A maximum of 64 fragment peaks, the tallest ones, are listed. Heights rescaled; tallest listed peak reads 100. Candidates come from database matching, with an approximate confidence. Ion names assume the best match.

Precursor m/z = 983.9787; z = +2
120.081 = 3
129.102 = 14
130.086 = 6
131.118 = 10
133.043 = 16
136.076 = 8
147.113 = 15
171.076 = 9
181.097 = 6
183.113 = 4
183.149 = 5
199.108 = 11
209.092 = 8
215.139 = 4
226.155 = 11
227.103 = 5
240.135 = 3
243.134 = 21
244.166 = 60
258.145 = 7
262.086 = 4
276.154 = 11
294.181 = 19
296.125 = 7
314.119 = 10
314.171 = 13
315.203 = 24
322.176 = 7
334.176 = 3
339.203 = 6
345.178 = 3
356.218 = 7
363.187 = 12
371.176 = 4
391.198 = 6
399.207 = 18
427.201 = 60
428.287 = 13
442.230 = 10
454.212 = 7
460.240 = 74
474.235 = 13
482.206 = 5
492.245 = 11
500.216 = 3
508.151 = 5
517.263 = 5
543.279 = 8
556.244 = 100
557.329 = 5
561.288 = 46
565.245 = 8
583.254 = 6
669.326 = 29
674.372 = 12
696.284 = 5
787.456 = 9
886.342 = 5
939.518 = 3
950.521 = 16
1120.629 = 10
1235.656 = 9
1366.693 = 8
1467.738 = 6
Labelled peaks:
| m/z | ion |
|---|---|
| 147.113 | y1 |
| 276.154 | y2 |
| 363.187 | y3 |
| 460.240 | y4 |
| 561.288 | y5 |
| 674.372 | y6 |
| 787.456 | y7 |
| 950.521 | y8 |
| 1120.629 | y10 |
| 1235.656 | y11 |
| 1366.693 | y12 |
| 1467.738 | y13 |
| 227.103 | b2 |
| 500.216 | b4 |
| 129.102 | y1-H2O |
| 130.086 | y1-NH3 |
| 258.145 | y2-H2O |
| 345.178 | y3-H2O |
| 442.230 | y4-H2O |
| 543.279 | y5-H2O |
| 209.092 | b2-H2O |
| 322.176 | b3-H2O |
| 482.206 | b4-H2O |
| 583.254 | b5-H2O |
| 886.342 | b8-H2O |
| 199.108 | a2 |
| 334.176 | internal-GIY |
| 371.176 | internal-PLC[Carbamidomethyl] |
| 508.151 | internal-C[Carbamidomethyl]TMD |
| 133.043 | imm(C(cam)) |
| 136.076 | imm(Y) |
Sequence: EPLC[Carbamidomethyl]TMDGIYLITPSEK - confident, 99%
Modified residues: carbamidomethylation on C4; Formula: C86H139N19O29S2; Monoisotopic mass: 1965.9428 Da; Error: +0.0 ppm; Matched intensity: 41%; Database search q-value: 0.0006; Measured neutral mass: 1965.943 Da; Order not shown by the fragments: E1-P2, L3-C4, G8-I9

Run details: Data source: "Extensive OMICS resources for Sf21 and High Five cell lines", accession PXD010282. The study covers Spodoptera frugiperda and Trichoplusia ni. The proteins underwent trypsin digestion. Where isotope peaks gave a fragment's charge, it was converted to its singly charged m/z.